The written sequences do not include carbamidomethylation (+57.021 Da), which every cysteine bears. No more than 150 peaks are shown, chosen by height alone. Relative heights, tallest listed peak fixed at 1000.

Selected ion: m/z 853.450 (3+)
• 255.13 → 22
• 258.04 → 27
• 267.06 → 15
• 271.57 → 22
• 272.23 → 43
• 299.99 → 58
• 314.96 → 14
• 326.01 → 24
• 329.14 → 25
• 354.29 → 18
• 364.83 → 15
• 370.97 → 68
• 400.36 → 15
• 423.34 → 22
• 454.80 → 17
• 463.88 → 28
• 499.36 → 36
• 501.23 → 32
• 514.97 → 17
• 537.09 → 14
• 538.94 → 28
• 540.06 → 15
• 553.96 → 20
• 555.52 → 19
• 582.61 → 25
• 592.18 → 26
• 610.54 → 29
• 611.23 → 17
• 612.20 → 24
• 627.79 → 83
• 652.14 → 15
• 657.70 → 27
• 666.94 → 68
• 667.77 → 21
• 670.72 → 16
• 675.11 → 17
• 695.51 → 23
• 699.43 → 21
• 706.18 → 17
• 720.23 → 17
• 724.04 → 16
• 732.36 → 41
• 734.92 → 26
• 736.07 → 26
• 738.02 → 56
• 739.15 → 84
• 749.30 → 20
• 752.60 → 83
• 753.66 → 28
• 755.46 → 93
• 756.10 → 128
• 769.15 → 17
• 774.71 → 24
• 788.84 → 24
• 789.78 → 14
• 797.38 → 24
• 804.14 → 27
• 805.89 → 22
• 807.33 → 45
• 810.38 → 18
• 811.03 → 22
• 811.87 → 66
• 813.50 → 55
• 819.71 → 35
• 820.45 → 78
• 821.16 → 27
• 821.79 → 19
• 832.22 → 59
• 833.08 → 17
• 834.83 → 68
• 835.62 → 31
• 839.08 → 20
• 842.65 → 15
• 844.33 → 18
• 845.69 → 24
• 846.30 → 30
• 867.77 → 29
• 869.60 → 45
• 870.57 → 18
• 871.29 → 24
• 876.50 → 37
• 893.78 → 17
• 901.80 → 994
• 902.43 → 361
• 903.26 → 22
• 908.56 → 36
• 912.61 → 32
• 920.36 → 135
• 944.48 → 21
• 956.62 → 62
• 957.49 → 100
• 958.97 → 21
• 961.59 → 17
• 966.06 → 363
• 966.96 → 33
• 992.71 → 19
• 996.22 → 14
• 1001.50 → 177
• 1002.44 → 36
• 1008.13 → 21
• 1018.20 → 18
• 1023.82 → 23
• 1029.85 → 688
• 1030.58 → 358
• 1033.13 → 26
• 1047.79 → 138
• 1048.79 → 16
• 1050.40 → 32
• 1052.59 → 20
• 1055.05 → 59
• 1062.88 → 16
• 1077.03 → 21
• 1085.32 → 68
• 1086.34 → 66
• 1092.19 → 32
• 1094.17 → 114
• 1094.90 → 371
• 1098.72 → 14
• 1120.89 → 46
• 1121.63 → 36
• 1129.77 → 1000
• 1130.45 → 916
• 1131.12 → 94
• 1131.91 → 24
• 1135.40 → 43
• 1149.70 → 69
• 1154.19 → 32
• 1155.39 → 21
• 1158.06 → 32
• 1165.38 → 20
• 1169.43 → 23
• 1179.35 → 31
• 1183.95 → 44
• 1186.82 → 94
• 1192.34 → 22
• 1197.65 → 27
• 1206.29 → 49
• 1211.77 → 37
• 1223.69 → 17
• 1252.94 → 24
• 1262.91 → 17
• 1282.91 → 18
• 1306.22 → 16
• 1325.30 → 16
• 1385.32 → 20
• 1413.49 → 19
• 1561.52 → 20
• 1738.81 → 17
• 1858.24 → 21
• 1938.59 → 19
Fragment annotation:
mz,ion
592.18,y_5
807.33,y_7 +SQ
920.36,y_8 +L
752.60,y_13^2
901.80,y_16^2 +PSD
966.06,y_17^2 +Q
1001.50,y_18^2 +A
1029.85,y_19^2 +G
1094.90,y_20^2 +E
1129.77,y_21^2 +A
1186.82,y_22^2 +L
299.99,b_2 +WL
370.97,b_3 +A
756.10,b_7
819.71,b_15^2
876.50,b_16^2 +L
1047.79,b_19^2 +SQQ
739.15,b_7-17
957.49,y_17-17^2 or y_17-18^2
Putative peptide: WLAEGAQPSDTVRNLLSQQGIM(ox)K
How sure: almost certain
Mods: oxidation on M22 | Molecular formula: C110H180N32O36S | Calculated monoisotopic mass: 2557.2959 Da | Intensity explained: 46% | Backbone bonds with an ion: 12 of 22 | Source protein: Small ribosomal subunit protein bS16 (rpsP, A0A2T5IAE5) | Organism: Trichococcus patagoniensis | Residues whose order the peaks leave open: P8-D10, T11-L15, S17-Q18, G20-K23

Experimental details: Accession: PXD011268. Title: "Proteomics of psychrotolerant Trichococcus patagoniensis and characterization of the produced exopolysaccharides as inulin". Organism: Trichococcus patagoniensis. Conditions of this sample: strain: DSM 18806T; material: cells; treatment: growth at 0 °C; extract: French press lysate, in-gel tryptic digest; fraction: gel slice d. The protease used was trypsin. The peptide ions were fragmented by CID; the mass spectrometer was LTQ Orbitrap. Expect fragment mass errors of up to 0.5 m/z.